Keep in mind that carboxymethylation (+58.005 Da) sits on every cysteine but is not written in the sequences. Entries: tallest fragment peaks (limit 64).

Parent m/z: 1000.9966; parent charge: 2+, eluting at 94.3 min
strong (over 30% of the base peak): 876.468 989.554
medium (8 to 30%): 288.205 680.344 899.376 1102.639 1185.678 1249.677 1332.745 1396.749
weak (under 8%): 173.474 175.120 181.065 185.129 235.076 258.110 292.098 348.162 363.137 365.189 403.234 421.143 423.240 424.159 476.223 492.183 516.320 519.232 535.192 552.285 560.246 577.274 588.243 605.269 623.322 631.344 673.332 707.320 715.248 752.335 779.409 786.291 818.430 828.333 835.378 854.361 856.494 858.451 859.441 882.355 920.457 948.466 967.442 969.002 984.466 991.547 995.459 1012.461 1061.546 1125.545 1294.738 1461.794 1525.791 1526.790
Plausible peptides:
1. LAM[Dioxidation]QEFM[Oxidation]ILPVGAETFR | strong
Modifications: dioxidation on M3 and oxidation on M7
Monoisotopic mass: 1999.9747 Da
Mass error: +2.0 ppm
Matched intensity: 86%
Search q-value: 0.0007
Neutral mass: 1999.979 Da
Fragment ions:
175.120	y_1
185.129	b_2
235.076	AM[Dioxidation] internal
258.110	QE internal
292.098	M[Dioxidation]Q internal
348.162	b_3
363.137	AM[Dioxidation]Q internal
421.143	M[Dioxidation]QE internal
423.240	y_3
424.159	EFM[Oxidation] internal
476.223	b_4
492.183	AM[Dioxidation]QE internal
552.285	y_4
577.274	a_5
588.243	b_5-NH3
605.269	b_5
623.322	y_5
680.344	y_6
752.335	b_6
779.409	y_7
818.430	y_14-H2O^2
835.378	b_7-CH4SO
858.451	y_8-H2O
859.441	y_8-NH3
876.468	y_8
882.355	b_7-NH3
899.376	b_7
948.466	b_8-CH4SO
969.002	prec-CH4SO^2
984.466	a_8
989.554	y_9
1012.461	b_8
1061.546	b_9-CH4SO
1102.639	y_10
1125.545	b_9
1185.678	y_11-CH4SO
1249.677	y_11
1332.745	y_12-CH4SO
1396.749	y_12
1461.794	y_13-CH4SO
1525.791	y_13
1526.790	y_13+i

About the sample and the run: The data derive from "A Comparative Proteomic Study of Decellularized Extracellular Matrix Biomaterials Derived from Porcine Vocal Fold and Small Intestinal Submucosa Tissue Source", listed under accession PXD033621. Sample: Sus scrofa. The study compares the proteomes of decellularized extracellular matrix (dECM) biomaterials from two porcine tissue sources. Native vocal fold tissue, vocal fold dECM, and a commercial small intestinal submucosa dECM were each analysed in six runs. Recorded for this sample: material: small intestinal submucosa; treatment: decellularized (commercial). enzyme=trypsin. The instrument used was Orbitrap Fusion.